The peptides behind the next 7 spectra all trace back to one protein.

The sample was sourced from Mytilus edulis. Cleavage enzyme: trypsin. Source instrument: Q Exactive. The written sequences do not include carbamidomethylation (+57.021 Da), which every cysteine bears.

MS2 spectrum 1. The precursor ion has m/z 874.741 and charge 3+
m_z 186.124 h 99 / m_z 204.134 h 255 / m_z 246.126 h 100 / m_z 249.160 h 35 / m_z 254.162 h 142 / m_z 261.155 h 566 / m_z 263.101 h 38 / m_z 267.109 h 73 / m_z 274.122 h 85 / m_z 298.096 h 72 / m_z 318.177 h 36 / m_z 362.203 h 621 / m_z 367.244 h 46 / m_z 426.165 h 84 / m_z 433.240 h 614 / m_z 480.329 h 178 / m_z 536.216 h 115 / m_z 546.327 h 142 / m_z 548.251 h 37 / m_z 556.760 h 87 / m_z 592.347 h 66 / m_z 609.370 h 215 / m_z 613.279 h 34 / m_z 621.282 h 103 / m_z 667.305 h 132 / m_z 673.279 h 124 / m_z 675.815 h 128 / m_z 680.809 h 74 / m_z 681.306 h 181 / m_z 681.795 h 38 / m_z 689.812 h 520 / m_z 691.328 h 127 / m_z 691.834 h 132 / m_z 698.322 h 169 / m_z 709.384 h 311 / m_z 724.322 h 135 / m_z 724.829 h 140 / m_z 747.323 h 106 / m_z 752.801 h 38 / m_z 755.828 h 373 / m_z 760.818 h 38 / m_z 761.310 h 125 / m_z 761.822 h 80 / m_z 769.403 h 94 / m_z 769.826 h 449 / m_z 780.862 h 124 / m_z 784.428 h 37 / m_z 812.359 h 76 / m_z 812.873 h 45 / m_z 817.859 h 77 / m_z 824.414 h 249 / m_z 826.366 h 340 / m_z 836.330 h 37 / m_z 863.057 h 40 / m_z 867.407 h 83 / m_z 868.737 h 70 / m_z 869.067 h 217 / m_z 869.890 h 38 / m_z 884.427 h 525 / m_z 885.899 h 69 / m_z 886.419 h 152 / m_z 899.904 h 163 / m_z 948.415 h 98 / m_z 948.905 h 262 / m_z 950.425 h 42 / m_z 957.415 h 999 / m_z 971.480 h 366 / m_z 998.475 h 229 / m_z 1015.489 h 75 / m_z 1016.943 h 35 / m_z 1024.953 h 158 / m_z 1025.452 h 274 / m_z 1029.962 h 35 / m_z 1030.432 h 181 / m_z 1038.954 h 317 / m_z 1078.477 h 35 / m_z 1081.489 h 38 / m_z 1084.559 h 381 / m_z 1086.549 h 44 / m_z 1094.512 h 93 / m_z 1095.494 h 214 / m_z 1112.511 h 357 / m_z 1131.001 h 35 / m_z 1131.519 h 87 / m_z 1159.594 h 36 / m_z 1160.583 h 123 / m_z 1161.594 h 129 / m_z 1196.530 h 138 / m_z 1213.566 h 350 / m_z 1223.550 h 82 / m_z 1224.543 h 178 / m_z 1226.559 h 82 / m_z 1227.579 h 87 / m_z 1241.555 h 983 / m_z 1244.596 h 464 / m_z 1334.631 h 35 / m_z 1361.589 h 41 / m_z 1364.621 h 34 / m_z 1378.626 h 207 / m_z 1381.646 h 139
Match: RPLLECDNNEHCLFDYIATGGK
Est. probability: 99%
Matched peaks: y2 at 204.134, y3 at 261.155, y4 at 362.203, y5 at 433.240, y6 at 546.327, y7 at 709.384, y8 at 824.414, y9 at 971.480, y10 at 1084.559, y11 at 1244.596, y12 at 1381.646, y12++ at 691.328, y14++ at 812.873, y15++ at 869.890, b2 at 254.162, b3 at 367.244, b4 at 480.329, b5 at 609.370, b6 at 769.403, b7 at 884.427, b8 at 998.475, b9 at 1112.511, b9++ at 556.760, b10 at 1241.555, b10++ at 621.282, b11 at 1378.626, b11++ at 689.812, b12++ at 769.826, b13++ at 826.366, b14++ at 899.904, b15++ at 957.415, b16++ at 1038.954, b17++ at 1095.494, b18++ at 1131.001, y2-H2O at 186.124, y11-NH3 at 1227.579, y12-NH3 at 1364.621, b5-NH3 at 592.347, b7-NH3 at 867.407, b9-H2O at 1094.512, b9-NH3++ at 548.251, b10-H2O at 1223.550, b10-NH3 at 1224.543, b11-NH3 at 1361.589, b11-H2O++ at 680.809, b12-H2O++ at 760.818, b12-NH3++ at 761.310, b13-NH3++ at 817.859, b15-H2O++ at 948.415, b15-NH3++ at 948.905, b16-NH3++ at 1030.432, a10 at 1213.566, p-H2O+++ at 868.737, p-NH3+++ at 869.067, int. CL-CO at 246.126, int. FD at 263.101, int. EH at 267.109, int. CL at 274.122, int. HC at 298.096, int. FDY at 426.165, int. CLFD at 536.216, y12++ isotope at 691.834

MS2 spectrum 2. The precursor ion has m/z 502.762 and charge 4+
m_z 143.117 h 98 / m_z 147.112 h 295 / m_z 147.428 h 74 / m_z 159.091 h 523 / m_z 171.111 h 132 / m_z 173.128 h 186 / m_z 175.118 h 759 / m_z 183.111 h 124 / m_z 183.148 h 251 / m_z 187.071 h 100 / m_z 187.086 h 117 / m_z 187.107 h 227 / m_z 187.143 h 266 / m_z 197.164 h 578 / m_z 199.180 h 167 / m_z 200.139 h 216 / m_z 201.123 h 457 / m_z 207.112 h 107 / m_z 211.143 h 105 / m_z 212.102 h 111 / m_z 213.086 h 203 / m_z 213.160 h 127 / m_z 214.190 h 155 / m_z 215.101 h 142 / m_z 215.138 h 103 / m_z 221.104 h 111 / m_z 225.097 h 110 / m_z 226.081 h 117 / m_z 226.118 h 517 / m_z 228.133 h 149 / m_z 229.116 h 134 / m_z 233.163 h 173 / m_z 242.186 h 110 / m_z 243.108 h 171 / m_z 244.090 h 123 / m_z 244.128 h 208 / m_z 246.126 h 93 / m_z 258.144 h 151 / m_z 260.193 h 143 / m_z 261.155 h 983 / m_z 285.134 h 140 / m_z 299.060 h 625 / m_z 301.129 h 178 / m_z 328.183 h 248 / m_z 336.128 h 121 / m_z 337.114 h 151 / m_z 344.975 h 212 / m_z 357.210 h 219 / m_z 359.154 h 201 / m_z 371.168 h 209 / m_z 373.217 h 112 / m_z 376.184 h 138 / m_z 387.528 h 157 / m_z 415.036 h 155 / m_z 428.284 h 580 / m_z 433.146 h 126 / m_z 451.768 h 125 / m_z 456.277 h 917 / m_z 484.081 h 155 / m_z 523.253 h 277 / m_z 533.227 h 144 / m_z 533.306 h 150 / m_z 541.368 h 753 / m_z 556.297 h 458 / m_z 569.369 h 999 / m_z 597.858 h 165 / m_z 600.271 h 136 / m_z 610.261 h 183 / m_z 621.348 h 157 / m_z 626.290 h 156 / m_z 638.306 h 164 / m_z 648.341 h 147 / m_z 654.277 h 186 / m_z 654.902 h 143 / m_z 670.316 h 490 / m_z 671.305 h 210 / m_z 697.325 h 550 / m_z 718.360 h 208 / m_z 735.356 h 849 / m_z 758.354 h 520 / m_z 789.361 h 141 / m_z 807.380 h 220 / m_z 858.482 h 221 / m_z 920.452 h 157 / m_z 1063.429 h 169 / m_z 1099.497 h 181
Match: KIDVLVNQQYHFFDNK
Est. probability: 99%
Matched peaks: y1 at 147.112, y2 at 261.155, y3 at 376.184, y4 at 523.253, y5 at 670.316, y6 at 807.380, b2 at 242.186, b3 at 357.210, b4 at 456.277, b5 at 569.369, y2-NH3 at 244.128, y3-NH3 at 359.154, y6-H2O at 789.361, a2 at 214.190, a4 at 428.284, a5 at 541.368, int. IDV at 328.183, int. NQQ at 371.168

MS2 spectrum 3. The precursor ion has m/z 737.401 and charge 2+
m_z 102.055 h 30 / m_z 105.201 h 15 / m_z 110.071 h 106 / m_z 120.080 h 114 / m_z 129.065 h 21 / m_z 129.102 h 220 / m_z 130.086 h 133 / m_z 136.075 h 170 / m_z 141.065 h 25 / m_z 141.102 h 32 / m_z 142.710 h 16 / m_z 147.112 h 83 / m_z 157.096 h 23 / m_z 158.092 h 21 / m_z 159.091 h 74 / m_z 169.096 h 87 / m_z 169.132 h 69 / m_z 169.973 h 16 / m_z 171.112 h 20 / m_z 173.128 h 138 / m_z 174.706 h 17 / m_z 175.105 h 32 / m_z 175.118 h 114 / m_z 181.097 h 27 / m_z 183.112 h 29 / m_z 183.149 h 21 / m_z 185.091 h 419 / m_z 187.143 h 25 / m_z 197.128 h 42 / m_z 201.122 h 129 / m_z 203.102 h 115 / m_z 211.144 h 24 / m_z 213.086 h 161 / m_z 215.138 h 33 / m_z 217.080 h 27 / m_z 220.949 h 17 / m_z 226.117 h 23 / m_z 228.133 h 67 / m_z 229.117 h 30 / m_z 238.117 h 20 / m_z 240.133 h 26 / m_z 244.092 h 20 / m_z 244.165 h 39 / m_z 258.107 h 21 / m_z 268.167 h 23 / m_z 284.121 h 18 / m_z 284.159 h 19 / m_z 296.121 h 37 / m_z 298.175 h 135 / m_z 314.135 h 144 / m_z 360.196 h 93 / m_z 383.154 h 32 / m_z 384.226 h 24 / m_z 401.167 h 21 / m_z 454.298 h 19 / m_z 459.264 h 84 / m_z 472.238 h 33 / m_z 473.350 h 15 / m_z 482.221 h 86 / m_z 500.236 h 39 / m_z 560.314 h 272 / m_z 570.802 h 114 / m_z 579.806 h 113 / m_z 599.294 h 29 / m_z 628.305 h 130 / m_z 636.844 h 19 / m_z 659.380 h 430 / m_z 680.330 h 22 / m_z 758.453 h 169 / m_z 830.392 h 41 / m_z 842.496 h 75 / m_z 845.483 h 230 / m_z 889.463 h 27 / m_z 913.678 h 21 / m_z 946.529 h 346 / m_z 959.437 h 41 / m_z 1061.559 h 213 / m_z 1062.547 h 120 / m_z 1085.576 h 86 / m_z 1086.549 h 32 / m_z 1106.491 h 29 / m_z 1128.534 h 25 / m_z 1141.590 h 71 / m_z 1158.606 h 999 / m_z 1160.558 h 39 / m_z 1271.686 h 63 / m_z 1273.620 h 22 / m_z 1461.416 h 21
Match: TTLPDTSVVTVQGR
Est. probability: 99%
Matched peaks: y1 at 175.118, y3 at 360.196, y4 at 459.264, y5 at 560.314, y6 at 659.380, y7 at 758.453, y8 at 845.483, y9 at 946.529, y10 at 1061.559, y11 at 1158.606, y11++ at 579.806, y12 at 1271.686, b2 at 203.102, y1-NH3 at 158.092, y11-NH3 at 1141.590, y11-H2O++ at 570.802, b2-H2O at 185.091, b3-H2O at 298.175, a2 at 175.105, int. VT-CO at 173.128, int. VT-H2O at 183.112, int. LP-CO at 183.149, int. TL-CO at 187.143, int. TL-H2O at 197.128, int. VT at 201.122, int. LP at 211.144, int. PD at 213.086, int. TL at 215.138, int. DT at 217.080, int. VQ at 228.133, int. PDT-H2O at 296.121, int. PDT at 314.135, int. PDTS at 401.167, int. PDTSV at 500.236

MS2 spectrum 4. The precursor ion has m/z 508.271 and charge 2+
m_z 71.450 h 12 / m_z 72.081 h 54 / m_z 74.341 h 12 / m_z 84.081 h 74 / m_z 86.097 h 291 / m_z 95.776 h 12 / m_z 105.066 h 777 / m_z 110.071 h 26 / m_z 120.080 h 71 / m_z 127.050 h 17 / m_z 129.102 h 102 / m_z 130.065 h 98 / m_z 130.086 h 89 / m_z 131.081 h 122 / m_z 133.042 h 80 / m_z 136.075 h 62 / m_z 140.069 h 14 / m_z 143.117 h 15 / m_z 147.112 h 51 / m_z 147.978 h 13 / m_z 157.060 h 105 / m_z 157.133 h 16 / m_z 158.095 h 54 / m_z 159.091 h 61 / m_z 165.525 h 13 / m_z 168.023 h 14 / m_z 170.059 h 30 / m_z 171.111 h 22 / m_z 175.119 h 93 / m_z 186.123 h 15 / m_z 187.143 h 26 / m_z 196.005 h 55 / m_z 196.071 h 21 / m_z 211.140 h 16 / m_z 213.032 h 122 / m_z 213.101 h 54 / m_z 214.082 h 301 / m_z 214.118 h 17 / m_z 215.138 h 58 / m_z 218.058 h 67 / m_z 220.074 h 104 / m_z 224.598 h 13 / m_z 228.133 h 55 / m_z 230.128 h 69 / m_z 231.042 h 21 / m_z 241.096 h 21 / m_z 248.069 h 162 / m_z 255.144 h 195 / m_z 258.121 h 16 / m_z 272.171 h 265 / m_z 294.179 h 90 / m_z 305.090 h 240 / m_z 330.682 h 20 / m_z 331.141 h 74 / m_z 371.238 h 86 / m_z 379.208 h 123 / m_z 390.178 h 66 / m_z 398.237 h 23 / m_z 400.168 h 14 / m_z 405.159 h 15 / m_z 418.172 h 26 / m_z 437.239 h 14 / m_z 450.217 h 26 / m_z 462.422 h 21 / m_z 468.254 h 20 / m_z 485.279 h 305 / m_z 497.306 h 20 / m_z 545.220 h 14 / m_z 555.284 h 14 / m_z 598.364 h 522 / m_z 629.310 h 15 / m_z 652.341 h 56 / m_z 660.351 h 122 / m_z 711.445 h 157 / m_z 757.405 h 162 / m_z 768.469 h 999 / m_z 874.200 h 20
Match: SCGLLNVPR
Est. probability: 99%
Matched peaks: y1 at 175.119, y2 at 272.171, y3 at 371.238, y4 at 485.279, y5 at 598.364, y6 at 711.445, y7 at 768.469, b2 at 248.069, b3 at 305.090, b4 at 418.172, y2-NH3 at 255.144, y4-NH3 at 468.254, a2 at 220.074, a4 at 390.178, int. GL-CO at 143.117, int. GL at 171.111, int. NV-CO at 186.123, int. NV at 214.118, int. CG at 218.058, int. LN at 228.133, int. CGL at 331.141, int. GLLN at 398.237, V immonium at 72.081, L/I immonium at 86.097, C(cam) immonium at 133.042

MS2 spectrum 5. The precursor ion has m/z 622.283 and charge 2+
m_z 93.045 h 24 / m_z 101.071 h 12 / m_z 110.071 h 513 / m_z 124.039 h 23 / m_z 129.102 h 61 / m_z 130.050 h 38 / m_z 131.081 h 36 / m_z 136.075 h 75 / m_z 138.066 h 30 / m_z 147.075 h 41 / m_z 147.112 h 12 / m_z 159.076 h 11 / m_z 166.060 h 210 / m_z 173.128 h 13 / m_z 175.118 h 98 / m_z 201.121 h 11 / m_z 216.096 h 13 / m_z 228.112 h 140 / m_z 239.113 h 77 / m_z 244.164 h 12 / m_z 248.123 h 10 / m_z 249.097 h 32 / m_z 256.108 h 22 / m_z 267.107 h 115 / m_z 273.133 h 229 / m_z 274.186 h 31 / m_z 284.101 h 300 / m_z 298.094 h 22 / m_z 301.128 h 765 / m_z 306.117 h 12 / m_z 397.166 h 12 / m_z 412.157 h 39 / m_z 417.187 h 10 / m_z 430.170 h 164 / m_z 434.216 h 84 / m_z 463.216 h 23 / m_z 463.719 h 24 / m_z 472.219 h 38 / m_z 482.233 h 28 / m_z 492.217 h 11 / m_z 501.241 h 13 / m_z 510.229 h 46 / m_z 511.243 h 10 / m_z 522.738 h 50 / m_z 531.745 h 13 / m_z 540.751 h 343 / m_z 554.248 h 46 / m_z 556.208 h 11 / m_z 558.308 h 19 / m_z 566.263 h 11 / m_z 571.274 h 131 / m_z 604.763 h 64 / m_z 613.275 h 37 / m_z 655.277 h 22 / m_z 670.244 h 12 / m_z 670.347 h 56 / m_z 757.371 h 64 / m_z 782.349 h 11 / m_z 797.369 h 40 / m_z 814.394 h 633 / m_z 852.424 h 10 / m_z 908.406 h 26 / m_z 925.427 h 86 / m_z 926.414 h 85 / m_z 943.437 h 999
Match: YHEGSVHCVR
Est. probability: 99%
Matched peaks: y1 at 175.118, y2 at 274.186, y3 at 434.216, y4 at 571.274, y5 at 670.347, y6 at 757.371, y7 at 814.394, y8 at 943.437, y8++ at 472.219, y9++ at 540.751, b2 at 301.128, b3 at 430.170, y3-NH3 at 417.187, y4-NH3 at 554.248, y7-NH3 at 797.369, y8-H2O at 925.427, y8-NH3 at 926.414, y8-H2O++ at 463.216, y9-H2O++ at 531.745, b3-H2O at 412.157, b5-H2O at 556.208, b6-H2O at 655.277, a2 at 273.133, p-H2O++ at 613.275, int. HE-CO at 239.113, int. HE-H2O at 249.097, int. HE at 267.107, int. HC at 298.094, int. VHC at 397.166, H immonium at 110.071, Y immonium at 136.075, y8-H2O++ isotope at 463.719

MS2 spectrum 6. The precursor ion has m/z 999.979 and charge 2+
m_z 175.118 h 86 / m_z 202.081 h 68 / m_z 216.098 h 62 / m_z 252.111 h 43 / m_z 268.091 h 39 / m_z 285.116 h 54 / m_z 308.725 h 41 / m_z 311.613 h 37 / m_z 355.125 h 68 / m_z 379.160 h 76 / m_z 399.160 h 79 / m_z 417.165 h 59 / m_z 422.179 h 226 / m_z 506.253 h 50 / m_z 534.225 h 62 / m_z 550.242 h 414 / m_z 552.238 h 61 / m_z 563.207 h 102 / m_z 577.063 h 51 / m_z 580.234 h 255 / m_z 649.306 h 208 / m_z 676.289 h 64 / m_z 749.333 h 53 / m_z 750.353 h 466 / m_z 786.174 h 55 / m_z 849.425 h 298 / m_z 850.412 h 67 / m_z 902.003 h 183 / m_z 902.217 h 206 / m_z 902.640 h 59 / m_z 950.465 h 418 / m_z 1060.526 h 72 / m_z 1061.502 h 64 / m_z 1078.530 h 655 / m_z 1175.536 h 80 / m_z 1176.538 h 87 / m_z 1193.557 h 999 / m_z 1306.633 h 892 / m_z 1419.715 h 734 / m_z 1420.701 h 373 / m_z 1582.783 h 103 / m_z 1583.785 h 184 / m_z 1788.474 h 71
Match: SNTNYLLDQTVTVQSCR
Est. probability: 99%
Matched peaks: y1 at 175.118, y3 at 422.179, y4 at 550.242, y5 at 649.306, y6 at 750.353, y7 at 849.425, y8 at 950.465, y9 at 1078.530, y10 at 1193.557, y11 at 1306.633, y12 at 1419.715, y13 at 1582.783, b2 at 202.081, b4 at 417.165, b5 at 580.234, y9-H2O at 1060.526, y9-NH3 at 1061.502, y10-H2O at 1175.536, y10-NH3 at 1176.538, b3-H2O at 285.116, b4-H2O at 399.160, b5-NH3 at 563.207, b6-NH3 at 676.289, a5 at 552.238, int. NT at 216.098, int. TNY at 379.160, y13 isotope at 1583.785

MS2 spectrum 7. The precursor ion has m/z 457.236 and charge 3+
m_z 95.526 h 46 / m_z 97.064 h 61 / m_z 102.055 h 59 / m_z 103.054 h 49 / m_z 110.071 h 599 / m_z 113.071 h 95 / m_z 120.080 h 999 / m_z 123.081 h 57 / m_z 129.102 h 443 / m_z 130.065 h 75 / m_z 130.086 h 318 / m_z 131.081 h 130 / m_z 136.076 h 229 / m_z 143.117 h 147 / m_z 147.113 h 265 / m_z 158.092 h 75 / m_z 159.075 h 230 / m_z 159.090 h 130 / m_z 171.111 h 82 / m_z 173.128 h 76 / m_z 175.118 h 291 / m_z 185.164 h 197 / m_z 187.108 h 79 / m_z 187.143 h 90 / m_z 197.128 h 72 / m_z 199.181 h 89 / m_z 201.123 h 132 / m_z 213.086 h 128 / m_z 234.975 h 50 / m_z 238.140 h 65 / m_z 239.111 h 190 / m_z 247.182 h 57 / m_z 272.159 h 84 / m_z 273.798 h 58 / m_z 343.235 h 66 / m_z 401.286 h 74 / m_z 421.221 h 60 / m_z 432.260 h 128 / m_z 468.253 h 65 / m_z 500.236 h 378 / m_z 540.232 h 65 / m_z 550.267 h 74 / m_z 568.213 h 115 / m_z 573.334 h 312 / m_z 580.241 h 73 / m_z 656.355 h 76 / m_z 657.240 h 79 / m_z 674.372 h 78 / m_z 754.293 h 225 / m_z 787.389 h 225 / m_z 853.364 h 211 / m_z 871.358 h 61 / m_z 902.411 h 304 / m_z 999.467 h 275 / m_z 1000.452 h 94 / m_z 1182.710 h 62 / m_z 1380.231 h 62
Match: TGLVPDMSHWVK
Est. probability: 99%
Matched peaks: y1 at 147.113, y3 at 432.260, y5 at 656.355, y6 at 787.389, y7 at 902.411, y8 at 999.467, y8++ at 500.236, b2 at 159.075, b3 at 272.159, y1-H2O at 129.102, y1-NH3 at 130.086, a2 at 131.081, int. PDMSH at 568.213, int. PDMSHW at 754.293, H immonium at 110.071, W immonium at 159.090

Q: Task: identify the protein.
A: Uncharacterized protein (MEDL_47722, A0A8S3TN38).